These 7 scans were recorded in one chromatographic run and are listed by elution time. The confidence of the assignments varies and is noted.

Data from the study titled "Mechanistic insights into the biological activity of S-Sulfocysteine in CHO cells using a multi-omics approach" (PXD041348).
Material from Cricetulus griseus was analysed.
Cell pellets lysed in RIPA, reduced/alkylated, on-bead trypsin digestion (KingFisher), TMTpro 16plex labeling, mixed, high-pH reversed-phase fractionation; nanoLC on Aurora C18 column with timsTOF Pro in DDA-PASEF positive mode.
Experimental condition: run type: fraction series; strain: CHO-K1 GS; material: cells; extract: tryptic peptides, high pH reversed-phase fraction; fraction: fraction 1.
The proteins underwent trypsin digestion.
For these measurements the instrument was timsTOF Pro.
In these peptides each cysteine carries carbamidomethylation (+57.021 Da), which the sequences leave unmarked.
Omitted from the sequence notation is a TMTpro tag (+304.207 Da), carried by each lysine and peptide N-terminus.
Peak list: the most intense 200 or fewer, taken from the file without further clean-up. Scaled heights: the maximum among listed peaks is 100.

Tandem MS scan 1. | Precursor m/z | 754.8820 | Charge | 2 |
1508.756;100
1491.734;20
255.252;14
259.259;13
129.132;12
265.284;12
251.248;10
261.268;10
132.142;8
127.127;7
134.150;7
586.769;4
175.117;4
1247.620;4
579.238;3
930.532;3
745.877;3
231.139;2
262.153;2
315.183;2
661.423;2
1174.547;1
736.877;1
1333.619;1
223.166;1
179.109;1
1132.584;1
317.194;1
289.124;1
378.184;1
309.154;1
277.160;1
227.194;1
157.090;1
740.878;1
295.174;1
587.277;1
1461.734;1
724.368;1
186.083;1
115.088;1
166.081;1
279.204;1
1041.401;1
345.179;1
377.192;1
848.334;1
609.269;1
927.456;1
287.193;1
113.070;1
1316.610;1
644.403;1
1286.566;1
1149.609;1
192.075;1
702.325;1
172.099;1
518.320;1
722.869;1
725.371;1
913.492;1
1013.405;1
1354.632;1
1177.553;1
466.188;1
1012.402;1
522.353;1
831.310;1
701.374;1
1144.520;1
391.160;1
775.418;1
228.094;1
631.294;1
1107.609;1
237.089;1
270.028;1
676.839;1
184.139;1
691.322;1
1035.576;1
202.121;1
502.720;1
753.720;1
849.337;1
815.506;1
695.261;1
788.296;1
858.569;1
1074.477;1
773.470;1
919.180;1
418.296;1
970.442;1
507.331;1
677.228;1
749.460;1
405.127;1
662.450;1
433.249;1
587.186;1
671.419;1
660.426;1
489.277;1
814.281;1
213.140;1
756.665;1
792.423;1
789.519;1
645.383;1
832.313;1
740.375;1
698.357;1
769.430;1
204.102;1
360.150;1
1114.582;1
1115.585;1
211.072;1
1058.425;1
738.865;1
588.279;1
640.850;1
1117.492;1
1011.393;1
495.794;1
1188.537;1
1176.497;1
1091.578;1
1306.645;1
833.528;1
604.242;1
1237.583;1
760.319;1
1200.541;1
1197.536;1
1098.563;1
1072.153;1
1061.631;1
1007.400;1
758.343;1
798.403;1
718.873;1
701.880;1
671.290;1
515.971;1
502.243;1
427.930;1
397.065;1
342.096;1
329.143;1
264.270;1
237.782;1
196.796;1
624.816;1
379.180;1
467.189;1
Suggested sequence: ISRPGDSDDSR (fairly high)
Explained peaks: 127.127 is tag reporter, 129.132 is tag reporter, 132.142 is tag reporter, 134.150 is tag reporter, 175.117 is y1, 262.153 is y2, 360.150 is y3-NH3, 418.296 is b1, 502.720 is y9++, 579.238 is y5, 644.403 is b3-NH3, 661.423 is b3, 677.228 is y6-NH3, 745.877 is precursor-H2O++, 815.506 is b5, 831.310 is y8-NH3, 832.313 is y8-NH3 isotope, 848.334 is y8, 849.337 is y8 isotope, 913.492 is b6-NH3, 930.532 is b6, 1114.582 is b8-H2O, 1115.585 is b8-H2O isotope, 1132.584 is b8, 1247.620 is b9, 1508.756 is precursor

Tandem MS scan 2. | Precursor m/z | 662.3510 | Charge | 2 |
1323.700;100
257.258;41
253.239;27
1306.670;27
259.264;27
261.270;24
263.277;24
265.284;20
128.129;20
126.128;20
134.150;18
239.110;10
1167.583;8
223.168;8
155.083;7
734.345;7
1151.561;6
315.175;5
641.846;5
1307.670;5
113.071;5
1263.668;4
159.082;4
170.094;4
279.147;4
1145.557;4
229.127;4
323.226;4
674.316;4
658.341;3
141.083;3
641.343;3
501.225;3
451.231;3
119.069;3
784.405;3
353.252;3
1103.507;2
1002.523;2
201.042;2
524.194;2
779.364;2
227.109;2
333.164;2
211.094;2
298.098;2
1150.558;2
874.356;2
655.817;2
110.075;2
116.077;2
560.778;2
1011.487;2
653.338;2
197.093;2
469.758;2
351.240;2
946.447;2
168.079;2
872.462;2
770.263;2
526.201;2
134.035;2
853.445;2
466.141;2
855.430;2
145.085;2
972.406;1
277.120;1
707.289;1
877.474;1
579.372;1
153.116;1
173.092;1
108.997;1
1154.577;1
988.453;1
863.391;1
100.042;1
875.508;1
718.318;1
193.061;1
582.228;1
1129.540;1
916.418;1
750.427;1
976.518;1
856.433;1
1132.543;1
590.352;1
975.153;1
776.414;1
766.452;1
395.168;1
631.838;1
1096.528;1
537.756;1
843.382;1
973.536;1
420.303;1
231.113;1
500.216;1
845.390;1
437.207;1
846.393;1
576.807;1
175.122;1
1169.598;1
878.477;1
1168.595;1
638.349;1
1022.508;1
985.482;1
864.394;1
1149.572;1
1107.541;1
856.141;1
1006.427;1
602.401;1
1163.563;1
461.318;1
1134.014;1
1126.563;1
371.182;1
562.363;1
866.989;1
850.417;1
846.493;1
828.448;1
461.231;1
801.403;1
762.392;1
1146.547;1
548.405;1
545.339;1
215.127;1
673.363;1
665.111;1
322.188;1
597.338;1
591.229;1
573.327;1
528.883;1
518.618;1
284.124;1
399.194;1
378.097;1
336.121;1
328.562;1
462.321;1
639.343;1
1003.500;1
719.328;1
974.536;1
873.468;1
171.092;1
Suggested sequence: REPGEEFR (fairly high)
Explained peaks: 126.128 is tag reporter, 128.129 is tag reporter, 134.150 is tag reporter, 175.122 is y1, 322.188 is y2, 451.231 is y3, 461.318 is b1, 462.321 is b1 isotope, 562.363 is a2, 573.327 is b2-NH3, 590.352 is b2, 653.338 is precursor-H2O++, 734.345 is y6, 845.390 is y7-H2O, 846.393 is y7-H2O isotope, 863.391 is y7, 864.394 is y7 isotope, 985.482 is b6-NH3, 1002.523 is b6, 1132.543 is b7-NH3, 1149.572 is b7, 1323.700 is precursor

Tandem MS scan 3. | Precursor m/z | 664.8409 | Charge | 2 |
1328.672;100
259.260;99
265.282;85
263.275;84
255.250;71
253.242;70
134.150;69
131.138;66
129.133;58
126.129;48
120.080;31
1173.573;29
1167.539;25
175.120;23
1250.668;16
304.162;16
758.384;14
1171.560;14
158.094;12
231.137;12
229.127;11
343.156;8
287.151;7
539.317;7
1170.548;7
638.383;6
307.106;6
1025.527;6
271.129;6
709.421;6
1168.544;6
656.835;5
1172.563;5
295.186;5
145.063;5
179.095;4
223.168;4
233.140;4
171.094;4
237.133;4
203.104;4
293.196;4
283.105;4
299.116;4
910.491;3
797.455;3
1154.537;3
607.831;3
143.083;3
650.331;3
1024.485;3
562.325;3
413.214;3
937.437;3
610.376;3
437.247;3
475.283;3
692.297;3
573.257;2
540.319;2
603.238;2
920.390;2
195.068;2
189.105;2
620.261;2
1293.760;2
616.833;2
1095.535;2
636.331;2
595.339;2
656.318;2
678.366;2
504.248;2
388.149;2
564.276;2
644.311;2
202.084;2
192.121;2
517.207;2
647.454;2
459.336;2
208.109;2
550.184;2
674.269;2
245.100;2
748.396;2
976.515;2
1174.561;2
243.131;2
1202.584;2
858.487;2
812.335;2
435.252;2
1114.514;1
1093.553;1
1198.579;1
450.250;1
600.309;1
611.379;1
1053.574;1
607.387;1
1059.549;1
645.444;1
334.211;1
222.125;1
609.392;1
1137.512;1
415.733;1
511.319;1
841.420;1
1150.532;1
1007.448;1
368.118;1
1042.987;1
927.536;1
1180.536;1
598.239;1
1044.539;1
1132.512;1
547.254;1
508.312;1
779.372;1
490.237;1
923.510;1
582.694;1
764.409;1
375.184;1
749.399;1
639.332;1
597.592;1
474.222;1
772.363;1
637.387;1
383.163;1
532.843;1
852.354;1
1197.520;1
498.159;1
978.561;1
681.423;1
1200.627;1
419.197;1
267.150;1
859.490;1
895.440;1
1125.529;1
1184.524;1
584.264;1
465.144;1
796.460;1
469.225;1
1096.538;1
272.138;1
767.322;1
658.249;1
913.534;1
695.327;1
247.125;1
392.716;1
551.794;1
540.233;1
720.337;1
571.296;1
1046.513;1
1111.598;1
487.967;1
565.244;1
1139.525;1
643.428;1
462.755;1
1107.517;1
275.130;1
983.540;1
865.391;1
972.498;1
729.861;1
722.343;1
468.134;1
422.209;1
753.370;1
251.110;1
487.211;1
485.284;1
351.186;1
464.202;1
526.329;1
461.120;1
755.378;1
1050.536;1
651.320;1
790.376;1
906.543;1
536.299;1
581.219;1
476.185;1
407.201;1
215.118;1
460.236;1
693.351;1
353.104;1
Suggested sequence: SFVASNDER (fairly high)
Explained peaks: 120.080 is Imm-F, 126.129 is tag reporter, 129.133 is tag reporter, 131.138 is tag reporter, 134.150 is tag reporter, 158.094 is y1-NH3, 175.120 is y1, 304.162 is y2, 419.197 is y3, 469.225 is y8++, 511.319 is a2, 539.317 is b2, 540.319 is b2 isotope, 603.238 is y5-NH3, 620.261 is y5, 638.383 is b3, 656.318 is precursor-NH3++, 674.269 is y6-NH3, 681.423 is a4, 709.421 is b4, 772.363 is y7-H2O, 790.376 is y7, 796.460 is b5, 910.491 is b6, 937.437 is y8, 1025.527 is b7, 1328.672 is precursor

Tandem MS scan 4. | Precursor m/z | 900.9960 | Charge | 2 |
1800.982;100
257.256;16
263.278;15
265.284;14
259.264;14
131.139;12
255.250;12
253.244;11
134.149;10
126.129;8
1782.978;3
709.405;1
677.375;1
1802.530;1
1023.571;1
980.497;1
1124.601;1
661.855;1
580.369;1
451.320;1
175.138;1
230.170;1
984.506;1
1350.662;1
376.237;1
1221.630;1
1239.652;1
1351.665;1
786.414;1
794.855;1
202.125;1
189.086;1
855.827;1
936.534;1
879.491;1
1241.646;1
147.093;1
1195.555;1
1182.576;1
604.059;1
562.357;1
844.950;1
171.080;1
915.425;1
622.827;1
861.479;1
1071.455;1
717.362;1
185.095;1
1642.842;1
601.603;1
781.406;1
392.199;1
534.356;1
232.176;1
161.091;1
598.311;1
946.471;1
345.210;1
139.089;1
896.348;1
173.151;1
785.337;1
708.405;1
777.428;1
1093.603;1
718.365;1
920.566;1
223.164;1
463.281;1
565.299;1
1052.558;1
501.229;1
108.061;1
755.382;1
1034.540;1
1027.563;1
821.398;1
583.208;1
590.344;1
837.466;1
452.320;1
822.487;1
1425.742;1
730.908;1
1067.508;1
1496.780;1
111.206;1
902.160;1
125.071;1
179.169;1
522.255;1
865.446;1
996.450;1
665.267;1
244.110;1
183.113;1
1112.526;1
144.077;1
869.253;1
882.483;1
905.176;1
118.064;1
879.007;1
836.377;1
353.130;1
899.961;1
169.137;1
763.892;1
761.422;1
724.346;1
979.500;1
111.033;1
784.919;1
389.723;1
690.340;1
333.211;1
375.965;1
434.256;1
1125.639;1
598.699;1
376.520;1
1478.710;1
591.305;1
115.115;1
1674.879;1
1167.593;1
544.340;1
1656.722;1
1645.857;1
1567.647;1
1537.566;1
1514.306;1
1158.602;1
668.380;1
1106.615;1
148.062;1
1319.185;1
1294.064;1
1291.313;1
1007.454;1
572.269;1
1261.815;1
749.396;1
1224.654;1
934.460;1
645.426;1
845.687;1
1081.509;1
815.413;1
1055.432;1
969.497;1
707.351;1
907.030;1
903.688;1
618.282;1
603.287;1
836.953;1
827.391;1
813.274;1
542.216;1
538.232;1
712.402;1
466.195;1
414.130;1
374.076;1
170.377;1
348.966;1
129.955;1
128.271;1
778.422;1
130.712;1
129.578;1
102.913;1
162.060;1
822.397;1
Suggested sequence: ASVDTSNIEEK (low)
Explained peaks: 126.129 is tag reporter, 131.139 is tag reporter, 134.149 is tag reporter, 451.320 is y1, 452.320 is y1 isotope, 463.281 is b2, 534.356 is a3, 544.340 is b3-H2O, 562.357 is b3, 580.369 is y2, 677.375 is b4, 709.405 is y3, 822.487 is y4, 837.466 is a6, 865.446 is b6, 936.534 is y5, 979.500 is b7, 1023.571 is y6, 1106.615 is y7-H2O, 1124.601 is y7, 1221.630 is b9, 1239.652 is y8, 1350.662 is b10, 1351.665 is b10 isotope, 1425.742 is y10, 1800.982 is precursor

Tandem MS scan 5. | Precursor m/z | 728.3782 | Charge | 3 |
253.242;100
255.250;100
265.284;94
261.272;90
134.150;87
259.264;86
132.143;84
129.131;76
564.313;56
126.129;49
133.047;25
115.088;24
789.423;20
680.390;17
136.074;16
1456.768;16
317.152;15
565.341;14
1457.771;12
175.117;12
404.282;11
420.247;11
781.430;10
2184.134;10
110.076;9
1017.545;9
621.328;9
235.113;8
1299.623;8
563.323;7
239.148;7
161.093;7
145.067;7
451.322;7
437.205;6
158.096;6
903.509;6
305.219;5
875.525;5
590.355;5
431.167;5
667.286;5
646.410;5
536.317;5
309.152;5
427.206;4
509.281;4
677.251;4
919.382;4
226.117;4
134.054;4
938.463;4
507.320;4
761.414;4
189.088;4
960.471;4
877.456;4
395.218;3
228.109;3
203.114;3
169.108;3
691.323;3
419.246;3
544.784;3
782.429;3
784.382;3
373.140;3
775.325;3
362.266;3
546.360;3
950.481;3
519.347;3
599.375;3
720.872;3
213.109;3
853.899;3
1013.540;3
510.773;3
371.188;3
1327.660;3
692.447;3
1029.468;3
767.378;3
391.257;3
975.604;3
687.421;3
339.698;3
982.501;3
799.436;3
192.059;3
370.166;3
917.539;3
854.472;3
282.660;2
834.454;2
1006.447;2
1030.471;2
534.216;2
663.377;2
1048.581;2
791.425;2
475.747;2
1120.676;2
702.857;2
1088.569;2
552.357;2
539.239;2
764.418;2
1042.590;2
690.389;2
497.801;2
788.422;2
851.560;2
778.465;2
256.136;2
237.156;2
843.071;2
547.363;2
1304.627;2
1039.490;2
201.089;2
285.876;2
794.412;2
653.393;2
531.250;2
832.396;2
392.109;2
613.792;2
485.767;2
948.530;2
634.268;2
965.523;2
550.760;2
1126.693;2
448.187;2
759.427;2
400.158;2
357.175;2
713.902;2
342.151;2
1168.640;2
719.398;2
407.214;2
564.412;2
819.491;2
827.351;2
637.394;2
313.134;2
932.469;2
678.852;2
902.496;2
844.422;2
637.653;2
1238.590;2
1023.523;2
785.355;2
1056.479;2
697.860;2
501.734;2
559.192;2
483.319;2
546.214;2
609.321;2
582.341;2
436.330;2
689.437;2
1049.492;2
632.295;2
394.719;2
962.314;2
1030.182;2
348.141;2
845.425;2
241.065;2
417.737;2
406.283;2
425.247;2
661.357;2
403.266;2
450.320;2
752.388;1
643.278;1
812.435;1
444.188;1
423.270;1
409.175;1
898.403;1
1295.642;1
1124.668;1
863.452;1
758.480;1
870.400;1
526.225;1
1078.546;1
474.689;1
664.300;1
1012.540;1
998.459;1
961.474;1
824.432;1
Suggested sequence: VCPQIDAENATDNK (fairly high)
Explained peaks: 126.129 is tag reporter, 129.131 is tag reporter, 132.143 is tag reporter, 134.150 is tag reporter, 404.282 is b1, 417.737 is y5-H2O++, 451.322 is y1, 536.317 is a2, 564.313 is b2, 661.357 is b3, 680.390 is y3, 697.860 is y10++, 764.418 is y4-NH3, 781.430 is y4, 782.429 is y4 isotope, 789.423 is b4, 834.454 is y5-H2O, 902.496 is b5, 1017.545 is b6, 1078.546 is y7-NH3, 1088.569 is b7

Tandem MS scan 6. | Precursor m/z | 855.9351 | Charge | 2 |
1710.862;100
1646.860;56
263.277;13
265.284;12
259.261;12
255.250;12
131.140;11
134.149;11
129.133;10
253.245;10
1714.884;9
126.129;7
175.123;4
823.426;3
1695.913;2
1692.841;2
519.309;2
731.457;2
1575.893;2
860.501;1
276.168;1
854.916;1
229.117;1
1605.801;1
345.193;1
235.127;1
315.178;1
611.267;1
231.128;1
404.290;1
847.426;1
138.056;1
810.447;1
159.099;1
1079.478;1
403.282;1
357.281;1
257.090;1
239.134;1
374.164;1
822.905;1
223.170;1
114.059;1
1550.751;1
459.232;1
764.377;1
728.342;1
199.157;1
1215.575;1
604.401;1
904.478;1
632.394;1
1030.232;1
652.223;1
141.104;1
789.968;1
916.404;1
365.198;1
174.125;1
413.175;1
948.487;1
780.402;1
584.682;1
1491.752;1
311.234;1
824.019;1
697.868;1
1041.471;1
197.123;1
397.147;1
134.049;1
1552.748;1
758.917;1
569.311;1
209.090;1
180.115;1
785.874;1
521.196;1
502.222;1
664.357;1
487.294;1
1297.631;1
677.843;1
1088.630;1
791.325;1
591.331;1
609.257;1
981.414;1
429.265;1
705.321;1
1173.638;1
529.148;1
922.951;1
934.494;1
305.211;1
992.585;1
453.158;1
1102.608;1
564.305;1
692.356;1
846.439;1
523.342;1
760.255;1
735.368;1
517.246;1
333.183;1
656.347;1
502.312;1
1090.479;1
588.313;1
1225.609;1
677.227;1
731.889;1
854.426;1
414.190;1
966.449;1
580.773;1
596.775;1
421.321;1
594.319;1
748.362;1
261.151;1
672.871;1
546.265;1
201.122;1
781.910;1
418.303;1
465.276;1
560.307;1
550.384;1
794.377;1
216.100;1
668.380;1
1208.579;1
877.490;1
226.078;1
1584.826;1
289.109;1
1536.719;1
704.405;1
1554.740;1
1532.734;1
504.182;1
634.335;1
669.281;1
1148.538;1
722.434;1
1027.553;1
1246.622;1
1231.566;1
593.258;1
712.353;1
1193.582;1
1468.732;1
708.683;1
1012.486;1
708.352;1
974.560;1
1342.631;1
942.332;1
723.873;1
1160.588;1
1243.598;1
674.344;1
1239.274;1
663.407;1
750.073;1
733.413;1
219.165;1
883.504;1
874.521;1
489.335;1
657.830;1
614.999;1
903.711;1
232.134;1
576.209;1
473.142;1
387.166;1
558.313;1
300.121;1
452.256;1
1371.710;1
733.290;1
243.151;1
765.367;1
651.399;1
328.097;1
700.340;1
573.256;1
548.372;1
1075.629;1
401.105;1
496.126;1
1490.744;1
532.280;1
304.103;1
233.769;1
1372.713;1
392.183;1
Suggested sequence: VDIVENQAM(+15.99)DTR (fairly high)
Explained peaks: 126.129 is tag reporter, 129.133 is tag reporter, 131.140 is tag reporter, 134.149 is tag reporter, 276.168 is y2, 374.164 is y3-NH3, 404.290 is b1, 519.309 is b2, 521.196 is y4-NH3, 596.775 is y10++, 604.401 is a3, 609.257 is y5, 632.394 is b3, 731.457 is b4, 847.426 is precursor-NH3++, 860.501 is b5, 974.560 is b6, 1079.478 is y9, 1102.608 is b7, 1173.638 is b8, 1243.598 is y11-CH4SO, 1371.710 is b10-CH4SO, 1372.713 is b10-CH4SO isotope, 1710.862 is precursor

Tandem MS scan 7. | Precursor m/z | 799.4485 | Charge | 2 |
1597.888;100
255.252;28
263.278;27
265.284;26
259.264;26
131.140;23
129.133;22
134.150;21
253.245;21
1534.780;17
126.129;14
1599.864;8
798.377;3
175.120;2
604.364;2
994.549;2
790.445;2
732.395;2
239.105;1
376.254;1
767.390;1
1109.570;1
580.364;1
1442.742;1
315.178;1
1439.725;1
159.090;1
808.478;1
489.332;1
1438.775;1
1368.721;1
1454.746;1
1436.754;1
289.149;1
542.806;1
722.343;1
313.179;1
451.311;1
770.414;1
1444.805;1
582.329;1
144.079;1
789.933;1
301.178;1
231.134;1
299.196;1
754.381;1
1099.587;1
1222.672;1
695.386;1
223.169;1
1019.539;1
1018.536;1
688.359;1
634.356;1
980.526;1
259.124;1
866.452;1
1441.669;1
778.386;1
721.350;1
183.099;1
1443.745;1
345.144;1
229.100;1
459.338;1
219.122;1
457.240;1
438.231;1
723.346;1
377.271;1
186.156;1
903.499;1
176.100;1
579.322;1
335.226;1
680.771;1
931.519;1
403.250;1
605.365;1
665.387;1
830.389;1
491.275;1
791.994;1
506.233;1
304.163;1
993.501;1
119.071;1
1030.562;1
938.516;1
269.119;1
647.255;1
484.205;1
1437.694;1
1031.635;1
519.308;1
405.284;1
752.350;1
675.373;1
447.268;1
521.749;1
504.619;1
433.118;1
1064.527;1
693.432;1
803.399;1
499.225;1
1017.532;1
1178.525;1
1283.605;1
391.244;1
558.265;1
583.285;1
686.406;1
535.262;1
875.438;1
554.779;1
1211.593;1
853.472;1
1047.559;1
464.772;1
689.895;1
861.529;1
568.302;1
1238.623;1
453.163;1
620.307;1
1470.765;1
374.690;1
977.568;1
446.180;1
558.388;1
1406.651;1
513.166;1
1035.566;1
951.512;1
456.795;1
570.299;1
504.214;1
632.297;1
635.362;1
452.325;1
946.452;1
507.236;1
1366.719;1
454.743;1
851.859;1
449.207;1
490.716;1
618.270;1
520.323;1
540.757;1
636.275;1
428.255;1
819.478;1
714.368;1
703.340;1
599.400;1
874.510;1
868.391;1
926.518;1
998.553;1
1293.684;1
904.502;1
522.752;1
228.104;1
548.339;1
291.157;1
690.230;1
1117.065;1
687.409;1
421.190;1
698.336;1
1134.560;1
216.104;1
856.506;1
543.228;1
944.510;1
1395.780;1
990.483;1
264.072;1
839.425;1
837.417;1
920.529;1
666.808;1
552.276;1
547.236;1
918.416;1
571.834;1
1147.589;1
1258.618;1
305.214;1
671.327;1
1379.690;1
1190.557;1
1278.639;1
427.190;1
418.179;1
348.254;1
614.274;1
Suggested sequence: ALDGELDEK (fairly high)
Explained peaks: 126.129 is tag reporter, 129.133 is tag reporter, 131.140 is tag reporter, 134.150 is tag reporter, 305.214 is cleaved tag, 348.254 is a1, 376.254 is b1, 489.332 is b2, 580.364 is y2, 604.364 is b3, 605.365 is b3 isotope, 695.386 is y3, 790.445 is precursor-H2O++, 808.478 is y4, 994.549 is y6, 1018.536 is b7, 1019.539 is b7 isotope, 1109.570 is y7, 1147.589 is b8, 1222.672 is y8